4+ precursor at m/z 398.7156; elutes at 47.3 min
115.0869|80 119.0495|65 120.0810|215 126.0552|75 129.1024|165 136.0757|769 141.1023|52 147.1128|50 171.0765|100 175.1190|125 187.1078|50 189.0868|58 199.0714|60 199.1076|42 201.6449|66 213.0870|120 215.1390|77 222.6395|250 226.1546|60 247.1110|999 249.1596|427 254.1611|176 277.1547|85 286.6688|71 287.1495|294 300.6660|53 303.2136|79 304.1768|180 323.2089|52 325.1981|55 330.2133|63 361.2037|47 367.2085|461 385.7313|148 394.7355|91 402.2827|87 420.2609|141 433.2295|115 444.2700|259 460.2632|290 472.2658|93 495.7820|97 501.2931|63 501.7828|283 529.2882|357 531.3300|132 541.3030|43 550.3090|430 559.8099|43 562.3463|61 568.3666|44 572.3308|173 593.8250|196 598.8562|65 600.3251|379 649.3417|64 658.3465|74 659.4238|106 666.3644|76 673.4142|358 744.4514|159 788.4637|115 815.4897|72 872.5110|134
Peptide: YIESPDVEKEVKR
Assignment confidence: secure, 99%
Molecular formula: C70H114N18O24
Calculated mass: 1590.8253 Da
Precursor mass error: +5.0 ppm
Share of listed intensity explained: 40%
Neutral mass: 1590.833 Da
Stretches of unproven order: Y1-I2
Assigned peaks:
mz,ion
136.0757,Y immonium
175.1190,y1
201.6449,y3^2+
249.1596,a2
277.1547,b2
303.2136,y2
330.2133,y5^2+
367.2085,y9^3+
385.7313,y6-18^2+
394.7355,y6^2+
402.2827,y3
444.2700,y7^2+
501.7828,y8^2+
531.3300,y4
541.3030,y9-18^2+
550.3090,y9^2+
593.8250,y10^2+
649.3417,y11-18^2+
658.3465,y11^2+
659.4238,y5
788.4637,y6

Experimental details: Derived from Homo sapiens. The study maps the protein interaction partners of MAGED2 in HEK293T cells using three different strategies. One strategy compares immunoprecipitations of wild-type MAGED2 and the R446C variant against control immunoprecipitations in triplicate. Sample details: strain: HEK293T; material: cells. Protein cleavage by trypsin. Tandem mass spectra were obtained by HCD.